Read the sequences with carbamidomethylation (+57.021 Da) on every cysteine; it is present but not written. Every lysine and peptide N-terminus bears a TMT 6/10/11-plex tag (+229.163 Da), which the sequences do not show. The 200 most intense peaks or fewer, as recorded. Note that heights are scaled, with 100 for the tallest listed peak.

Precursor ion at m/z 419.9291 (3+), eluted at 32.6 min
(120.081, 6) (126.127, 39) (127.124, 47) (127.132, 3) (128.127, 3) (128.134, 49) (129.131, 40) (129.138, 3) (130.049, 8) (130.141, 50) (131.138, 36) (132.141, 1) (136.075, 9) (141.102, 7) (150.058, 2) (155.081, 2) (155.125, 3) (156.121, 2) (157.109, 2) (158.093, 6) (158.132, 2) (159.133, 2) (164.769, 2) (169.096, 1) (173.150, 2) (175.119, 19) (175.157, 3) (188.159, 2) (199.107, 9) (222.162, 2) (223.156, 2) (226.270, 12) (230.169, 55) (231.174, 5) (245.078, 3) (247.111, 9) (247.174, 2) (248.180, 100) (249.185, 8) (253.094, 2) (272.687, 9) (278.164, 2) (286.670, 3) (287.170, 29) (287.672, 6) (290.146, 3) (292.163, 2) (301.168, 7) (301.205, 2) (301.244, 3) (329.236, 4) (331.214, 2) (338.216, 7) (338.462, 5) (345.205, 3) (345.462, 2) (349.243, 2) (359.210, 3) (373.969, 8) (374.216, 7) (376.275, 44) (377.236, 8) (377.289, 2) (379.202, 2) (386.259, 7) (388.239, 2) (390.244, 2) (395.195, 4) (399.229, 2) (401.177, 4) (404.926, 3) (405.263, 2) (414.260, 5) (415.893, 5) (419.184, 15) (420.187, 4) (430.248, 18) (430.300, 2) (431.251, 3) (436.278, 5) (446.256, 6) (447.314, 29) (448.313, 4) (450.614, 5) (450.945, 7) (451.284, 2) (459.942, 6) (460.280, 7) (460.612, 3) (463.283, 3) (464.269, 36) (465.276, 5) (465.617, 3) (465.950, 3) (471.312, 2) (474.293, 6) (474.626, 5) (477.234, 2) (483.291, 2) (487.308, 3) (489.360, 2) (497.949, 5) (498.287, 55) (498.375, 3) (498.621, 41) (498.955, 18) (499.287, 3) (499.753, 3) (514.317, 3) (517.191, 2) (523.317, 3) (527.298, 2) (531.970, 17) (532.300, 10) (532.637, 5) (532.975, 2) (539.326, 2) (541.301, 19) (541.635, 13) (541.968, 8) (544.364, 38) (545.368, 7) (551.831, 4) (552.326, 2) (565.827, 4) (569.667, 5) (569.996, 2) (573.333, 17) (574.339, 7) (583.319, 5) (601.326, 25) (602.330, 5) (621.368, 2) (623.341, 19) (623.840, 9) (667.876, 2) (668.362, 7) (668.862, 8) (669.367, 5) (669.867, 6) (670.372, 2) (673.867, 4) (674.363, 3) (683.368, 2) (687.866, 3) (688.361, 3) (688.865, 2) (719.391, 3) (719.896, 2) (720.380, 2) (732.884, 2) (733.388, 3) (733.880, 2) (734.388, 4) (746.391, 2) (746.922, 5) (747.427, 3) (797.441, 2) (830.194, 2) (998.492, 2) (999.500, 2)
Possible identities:
* FSHIPAK [0.80]
* FSHLPAK [0.15]
Measured neutral mass: 1256.765 Da
Marked peaks for the leading candidate: [(376.275, "y1"), (447.314, "y2"), (544.364, "y3"), (272.687, "y3(2+)"), (377.236, "b1"), (464.269, "b2"), (601.326, "b3"), (301.168, "b3(2+)"), (446.256, "b2-H2O"), (583.319, "b3-H2O"), (292.163, "b3-H2O(2+)"), (349.243, "a1"), (436.278, "a2"), (573.333, "a3"), (414.260, "precursor-NH3(3+)"), (120.081, "imm(F)"), (230.169, "tag ion"), (126.127, "reporter"), (127.124, "reporter"), (127.132, "reporter"), (128.127, "reporter"), (128.134, "reporter"), (129.131, "reporter"), (129.138, "reporter"), (130.141, "reporter"), (131.138, "reporter"), (132.141, "reporter+i"), (231.174, "tag ion+i"), (448.313, "y2+i"), (465.276, "b2+i"), (545.368, "y3+i"), (574.339, "a3+i"), (602.330, "b3+i")]

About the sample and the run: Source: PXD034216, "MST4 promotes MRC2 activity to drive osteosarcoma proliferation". The sample comes from Homo sapiens. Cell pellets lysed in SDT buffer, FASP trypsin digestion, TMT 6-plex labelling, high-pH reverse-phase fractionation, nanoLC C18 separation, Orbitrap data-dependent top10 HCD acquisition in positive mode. Conditions of this sample: strain: SaOS-2; material: osteosarcoma cells; tmt mix: MST4 overexpression and empty vector control, three replicates each. Digestion was done with trypsin. Instrument: Orbitrap Fusion, HCD.